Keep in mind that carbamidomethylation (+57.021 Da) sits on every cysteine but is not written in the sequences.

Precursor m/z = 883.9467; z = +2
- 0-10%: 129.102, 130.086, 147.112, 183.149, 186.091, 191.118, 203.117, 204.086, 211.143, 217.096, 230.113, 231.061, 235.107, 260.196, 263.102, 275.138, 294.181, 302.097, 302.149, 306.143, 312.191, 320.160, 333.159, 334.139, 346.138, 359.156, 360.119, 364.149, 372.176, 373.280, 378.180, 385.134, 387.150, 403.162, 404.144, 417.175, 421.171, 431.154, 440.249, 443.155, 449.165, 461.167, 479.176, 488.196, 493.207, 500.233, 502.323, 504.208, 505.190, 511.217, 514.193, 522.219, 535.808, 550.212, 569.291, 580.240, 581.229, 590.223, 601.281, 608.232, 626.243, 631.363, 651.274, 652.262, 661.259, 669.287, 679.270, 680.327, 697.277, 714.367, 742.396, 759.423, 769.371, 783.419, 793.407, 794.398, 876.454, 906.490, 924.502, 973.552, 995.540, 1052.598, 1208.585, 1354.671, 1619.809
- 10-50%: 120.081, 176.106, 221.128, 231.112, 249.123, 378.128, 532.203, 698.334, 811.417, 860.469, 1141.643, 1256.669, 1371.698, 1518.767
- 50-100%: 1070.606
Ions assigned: y1 147.112, y2 260.196, y3 373.280, y4 502.323, y5 631.363, y6 759.423, y7 860.469, y8 973.552, y9 1070.606, y9++ 535.808, y10 1141.643, y11 1256.669, y12 1371.698, y13 1518.767, y14 1619.809, b2 249.123, b4 511.217, b5 626.243, b6 697.277, y1-H2O 129.102, y1-NH3 130.086, y6-NH3 742.396, y9-H2O 1052.598, y12-NH3 1354.671, b2-H2O 231.112, b3-H2O 378.180, b4-H2O 493.207, b5-H2O 608.232, b6-H2O 679.270, a2 221.128, a6 669.287, int. PI-CO 183.149, int. PI 211.143, int. TQ 230.113, int. DN(deam) 231.061, int. FD-CO 235.107, int. FD 263.102, int. PIT-H2O 294.181, int. DN(deam)A 302.097, int. PIT 312.191, int. TFD-H2O 346.138, int. TQE 359.156, int. TFD 364.149, int. EEL 372.176, int. FDN(deam) 378.128, int. QEE 387.150, int. PITQ 440.249, int. FDN(deam)A 449.165, int. TFDN(deam) 479.176, int. TQEE 488.196, int. QEEL 500.233, int. PITQE 569.291, int. PITQEE 698.334, imm(F) 120.081
Best hit: FTFDN(deam)APITQEELIK
How sure: 99%
Could also be: nothing close
Elemental formula: C81H123N17O27 | Calculated monoisotopic mass: 1765.8774 Da | Error: +0.8 ppm | Bond coverage: 14 of 14 | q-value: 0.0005 | Measured neutral mass: 1765.879 Da | Residues whose order the peaks leave open: none

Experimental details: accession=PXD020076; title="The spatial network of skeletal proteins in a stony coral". The analysed material came from Stylophora pistillata. Experimental condition: material: skeleton (cleaned skeletal powder); treatment: BS3 cross-linking; extract: EDTA-insoluble skeletal organic matrix. Cleaved with trypsin. Instrument of acquisition: Q Exactive HF.